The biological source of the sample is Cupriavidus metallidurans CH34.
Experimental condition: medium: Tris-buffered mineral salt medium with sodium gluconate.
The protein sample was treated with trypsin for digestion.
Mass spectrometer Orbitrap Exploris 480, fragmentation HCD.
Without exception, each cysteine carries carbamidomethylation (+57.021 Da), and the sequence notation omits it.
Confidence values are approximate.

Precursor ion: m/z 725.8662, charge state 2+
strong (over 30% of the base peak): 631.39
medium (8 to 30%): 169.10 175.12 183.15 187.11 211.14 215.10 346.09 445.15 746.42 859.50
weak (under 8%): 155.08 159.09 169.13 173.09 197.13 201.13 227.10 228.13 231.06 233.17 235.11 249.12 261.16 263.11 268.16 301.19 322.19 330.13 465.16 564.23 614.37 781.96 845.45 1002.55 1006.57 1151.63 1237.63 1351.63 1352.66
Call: VDDDFLDPLVFR (confidence 0.99)
Modifications: none | Share of listed intensity explained: 66% | Bond coverage: 8 of 11 | From protein: Circularly permuted ATP-grasp type 2 domain-containing protein (Rmet_1047, Q1LPJ3) | Protein positions: 294-305
Fragment matches: 175.12 y_1 | 183.15 PL-CO internal | 187.11 a_2 | 211.14 PL internal | 215.10 b_2 | 231.06 DD internal | 233.17 FL-CO internal | 261.16 FL internal | 322.19 y_2 | 330.13 b_3 | 346.09 DDD internal | 445.15 b_4 | 614.37 y_5-NH3 | 631.39 y_5 | 746.42 y_6 | 859.50 y_7 | 1006.57 y_8